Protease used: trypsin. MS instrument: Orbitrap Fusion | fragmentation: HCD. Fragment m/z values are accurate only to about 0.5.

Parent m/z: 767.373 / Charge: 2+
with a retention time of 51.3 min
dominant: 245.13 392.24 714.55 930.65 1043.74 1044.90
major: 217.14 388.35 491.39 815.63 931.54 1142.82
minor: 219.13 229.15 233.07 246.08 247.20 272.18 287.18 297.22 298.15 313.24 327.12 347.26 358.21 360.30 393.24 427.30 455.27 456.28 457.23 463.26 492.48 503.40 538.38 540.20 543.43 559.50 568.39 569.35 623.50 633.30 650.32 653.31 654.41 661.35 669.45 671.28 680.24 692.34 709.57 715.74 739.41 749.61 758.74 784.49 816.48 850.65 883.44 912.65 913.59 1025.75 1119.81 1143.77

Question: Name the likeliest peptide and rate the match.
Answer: DEFVIDTPNDGAIK
ID confidence: secure

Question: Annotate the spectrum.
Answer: 245.13 (b2); 392.24 (b3); 1043.74 (y10); 930.65 (y9); 1044.90 (y10 M+1); 714.55 (y7); 815.63 (y8); 491.39 (b4); 931.54 (y9 M+1); 1142.82 (y11); 388.35 (y4); 217.14 (a2); 715.74 (y7 M+1); 393.24 (b3 M+1); 816.48 (y8 M+1); 912.65 (y9-18); 1025.75 (y10-18); 1143.77 (y11 M+1); 492.48 (b4 M+1); 503.40 (y5)

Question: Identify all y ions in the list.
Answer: y4, y5, y7, y8, y9, y10 and y11.

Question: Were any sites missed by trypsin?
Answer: No, none.